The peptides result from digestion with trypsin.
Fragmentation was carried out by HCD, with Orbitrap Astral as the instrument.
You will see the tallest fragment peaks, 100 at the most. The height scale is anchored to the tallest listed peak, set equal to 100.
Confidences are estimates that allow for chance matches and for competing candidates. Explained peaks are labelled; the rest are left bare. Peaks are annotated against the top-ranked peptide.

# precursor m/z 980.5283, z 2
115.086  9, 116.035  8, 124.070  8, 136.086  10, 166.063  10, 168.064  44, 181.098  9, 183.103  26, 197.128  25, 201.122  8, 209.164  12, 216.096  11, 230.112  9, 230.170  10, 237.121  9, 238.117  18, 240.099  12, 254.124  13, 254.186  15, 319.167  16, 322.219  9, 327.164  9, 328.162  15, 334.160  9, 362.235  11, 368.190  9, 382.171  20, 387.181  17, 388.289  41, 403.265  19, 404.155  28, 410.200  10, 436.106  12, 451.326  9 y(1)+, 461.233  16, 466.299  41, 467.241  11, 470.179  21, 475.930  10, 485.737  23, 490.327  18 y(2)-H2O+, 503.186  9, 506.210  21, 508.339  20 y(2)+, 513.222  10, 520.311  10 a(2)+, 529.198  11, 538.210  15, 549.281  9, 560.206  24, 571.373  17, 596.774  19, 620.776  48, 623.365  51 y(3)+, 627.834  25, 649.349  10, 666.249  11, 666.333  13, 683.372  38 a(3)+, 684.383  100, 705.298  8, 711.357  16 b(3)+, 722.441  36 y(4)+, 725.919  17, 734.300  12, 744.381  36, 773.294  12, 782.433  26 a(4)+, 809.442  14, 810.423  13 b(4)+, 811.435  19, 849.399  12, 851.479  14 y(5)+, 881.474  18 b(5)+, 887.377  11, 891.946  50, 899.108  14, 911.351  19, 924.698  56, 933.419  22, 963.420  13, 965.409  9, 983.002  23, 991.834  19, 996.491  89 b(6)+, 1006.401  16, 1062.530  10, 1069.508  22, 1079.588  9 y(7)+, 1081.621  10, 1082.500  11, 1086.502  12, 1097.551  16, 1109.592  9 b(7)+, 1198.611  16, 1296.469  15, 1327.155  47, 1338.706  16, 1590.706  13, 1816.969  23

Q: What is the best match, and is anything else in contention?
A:
1. [+304.2071]-ENYVADIEVDGK[+304.2071] - confident

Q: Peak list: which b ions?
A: b3, b4, b5, b6 and b7.

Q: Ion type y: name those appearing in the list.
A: y1, y2, y3, y4, y5 and y7.